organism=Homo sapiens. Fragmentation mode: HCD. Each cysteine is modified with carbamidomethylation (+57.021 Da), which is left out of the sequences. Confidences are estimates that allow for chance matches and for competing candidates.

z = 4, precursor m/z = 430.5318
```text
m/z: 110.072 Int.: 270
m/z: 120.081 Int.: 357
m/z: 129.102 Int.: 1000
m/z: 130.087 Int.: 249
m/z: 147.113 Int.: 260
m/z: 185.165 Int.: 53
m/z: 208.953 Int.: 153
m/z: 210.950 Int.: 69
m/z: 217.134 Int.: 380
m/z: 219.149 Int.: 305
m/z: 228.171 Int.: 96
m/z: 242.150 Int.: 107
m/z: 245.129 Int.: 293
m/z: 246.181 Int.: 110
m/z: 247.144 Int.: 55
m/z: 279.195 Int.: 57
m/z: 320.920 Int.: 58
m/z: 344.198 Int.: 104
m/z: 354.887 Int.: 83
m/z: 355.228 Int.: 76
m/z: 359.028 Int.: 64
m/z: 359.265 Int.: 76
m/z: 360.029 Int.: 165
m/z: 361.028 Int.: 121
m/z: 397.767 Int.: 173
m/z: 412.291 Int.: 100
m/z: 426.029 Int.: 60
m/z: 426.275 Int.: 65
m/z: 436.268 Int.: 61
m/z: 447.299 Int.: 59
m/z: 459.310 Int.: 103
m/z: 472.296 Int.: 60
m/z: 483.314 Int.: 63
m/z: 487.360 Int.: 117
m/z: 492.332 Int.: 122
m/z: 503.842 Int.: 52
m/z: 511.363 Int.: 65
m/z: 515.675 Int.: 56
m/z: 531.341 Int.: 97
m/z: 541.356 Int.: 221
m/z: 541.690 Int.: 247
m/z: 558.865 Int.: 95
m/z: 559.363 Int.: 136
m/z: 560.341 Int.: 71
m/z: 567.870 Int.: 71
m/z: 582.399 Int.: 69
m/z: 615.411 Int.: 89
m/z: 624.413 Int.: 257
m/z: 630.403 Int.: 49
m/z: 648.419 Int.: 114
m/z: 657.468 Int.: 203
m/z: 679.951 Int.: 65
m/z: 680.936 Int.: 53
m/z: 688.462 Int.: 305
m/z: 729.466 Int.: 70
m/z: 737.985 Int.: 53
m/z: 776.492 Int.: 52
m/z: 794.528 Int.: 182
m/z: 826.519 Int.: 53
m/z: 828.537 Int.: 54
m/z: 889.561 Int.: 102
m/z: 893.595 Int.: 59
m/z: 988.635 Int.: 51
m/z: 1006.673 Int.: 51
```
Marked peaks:
  147.113 y1 +K
  246.181 y2 +V
  359.265 y3 +L
  487.360 y4 +K
  657.468 y6 +GL
  794.528 y7 +H
  397.767 y7 2+
  893.595 y8 +V
  447.299 y8 2+
  1006.673 y9 +L
  503.842 y9 2+
  567.870 y10 2+ +Q
  624.413 y11 2+ +I
  688.462 y12 2+ +K
  459.310 y12 3+
  492.332 y13 3+ +V
  541.356 y14 3+ +F
  245.129 b2 +PF
  344.198 b3 +V
  472.296 b4 +K
  826.519 b7 +IQL
  354.887 b9 3+ +VH
  560.341 b10 2+ +G
  129.102 y1-H2O
  130.087 y1-NH3
  228.171 y2-H2O
  559.363 y10-NH3 2+
  679.951 y12-NH3 2+
  217.134 a2
  426.029 precursor-H2O 4+
  426.275 precursor-NH3 4+
  219.149 FV-CO internal
  242.150 IQ internal
  247.144 FV internal
  412.291 GLKL internal
  436.268 HGLK internal
  110.072 imm H
  120.081 imm F
  541.690 y14 3+ M+1
Leading candidate: PFVKIQLVHGLKLVK (99%)
Modifications: none | Monoisotopic mass: 1718.0971 Da | Mass error: +0.6 ppm | From protein: Synaptotagmin-17 (SYT17, Q9BSW7) | Residues: 359-373